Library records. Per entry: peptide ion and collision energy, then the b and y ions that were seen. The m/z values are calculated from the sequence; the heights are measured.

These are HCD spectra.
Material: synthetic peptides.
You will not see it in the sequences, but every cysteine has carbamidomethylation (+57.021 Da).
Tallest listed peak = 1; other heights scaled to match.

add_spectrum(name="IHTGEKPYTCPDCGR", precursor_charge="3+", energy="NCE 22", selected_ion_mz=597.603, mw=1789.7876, ms2=[(175.119,0.022,"y1"),(251.150,0.454,"b2"),(302.629,0.032,"y5 2+"),(352.198,0.083,"b3"),(392.171,0.037,"y3"),(514.264,0.027,"b9 2+"),(563.226,0.036,"y9 2+"),(594.279,0.101,"b10 2+"),(604.251,0.127,"y5"),(627.274,0.023,"y10 2+"),(700.319,0.024,"b12 2+"),(720.306,0.143,"y12 2+"),(764.281,0.041,"y6"),(770.830,1.000,"y13 2+"),(865.329,0.026,"y7"),(1125.445,0.048,"y9")])